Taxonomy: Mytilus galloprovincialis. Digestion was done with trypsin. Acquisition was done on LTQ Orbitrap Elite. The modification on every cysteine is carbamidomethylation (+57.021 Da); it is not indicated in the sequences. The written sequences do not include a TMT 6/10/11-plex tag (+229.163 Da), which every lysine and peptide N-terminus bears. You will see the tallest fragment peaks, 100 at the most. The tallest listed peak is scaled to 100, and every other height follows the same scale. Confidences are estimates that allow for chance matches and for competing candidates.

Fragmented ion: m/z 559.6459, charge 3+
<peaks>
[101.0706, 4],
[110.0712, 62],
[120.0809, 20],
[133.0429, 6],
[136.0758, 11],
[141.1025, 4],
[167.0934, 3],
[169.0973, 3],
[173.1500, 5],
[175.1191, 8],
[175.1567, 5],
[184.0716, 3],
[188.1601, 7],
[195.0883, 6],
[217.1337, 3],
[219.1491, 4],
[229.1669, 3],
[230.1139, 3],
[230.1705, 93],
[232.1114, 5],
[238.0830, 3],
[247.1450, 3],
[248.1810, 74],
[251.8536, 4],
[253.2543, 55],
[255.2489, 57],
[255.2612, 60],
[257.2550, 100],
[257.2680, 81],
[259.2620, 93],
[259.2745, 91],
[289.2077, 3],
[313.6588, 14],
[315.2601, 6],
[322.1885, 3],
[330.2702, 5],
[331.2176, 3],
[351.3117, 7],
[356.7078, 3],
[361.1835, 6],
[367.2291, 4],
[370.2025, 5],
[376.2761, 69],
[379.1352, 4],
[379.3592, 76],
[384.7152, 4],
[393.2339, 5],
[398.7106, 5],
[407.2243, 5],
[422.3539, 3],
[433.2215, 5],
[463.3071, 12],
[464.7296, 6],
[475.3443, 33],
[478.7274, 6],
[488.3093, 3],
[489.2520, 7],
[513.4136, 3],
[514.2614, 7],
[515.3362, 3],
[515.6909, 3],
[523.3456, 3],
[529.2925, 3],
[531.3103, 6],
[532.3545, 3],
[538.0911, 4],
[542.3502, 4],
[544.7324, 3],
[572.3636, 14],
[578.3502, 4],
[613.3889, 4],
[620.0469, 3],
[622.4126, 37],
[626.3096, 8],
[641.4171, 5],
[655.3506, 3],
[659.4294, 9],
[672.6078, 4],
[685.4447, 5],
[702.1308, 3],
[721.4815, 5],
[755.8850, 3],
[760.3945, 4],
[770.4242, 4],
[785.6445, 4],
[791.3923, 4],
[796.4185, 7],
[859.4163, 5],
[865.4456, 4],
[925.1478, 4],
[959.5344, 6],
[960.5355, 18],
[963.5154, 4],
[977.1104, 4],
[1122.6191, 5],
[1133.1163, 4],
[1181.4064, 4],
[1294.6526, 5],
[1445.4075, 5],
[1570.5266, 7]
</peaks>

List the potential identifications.
HGSDLGCVFVK 0.99

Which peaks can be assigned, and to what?
m/z 110.0712: imm. H
m/z 120.0809: imm. F
m/z 133.0429: imm. C(cam)
m/z 230.1705: cleaved tag
m/z 313.6588: b4 2+
m/z 367.2291: b1
m/z 370.2025: b5 2+
m/z 376.2761: y1
m/z 398.7106: b6 2+
m/z 475.3443: y2
m/z 478.7274: b7 2+
m/z 622.4126: y3
m/z 626.3096: b4
m/z 721.4815: y4
m/z 796.4185: b6

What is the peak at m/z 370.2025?
m/z 370.2025 corresponds to b5 2+, i.e. the first 5 residues (HGSDL), charge 2+.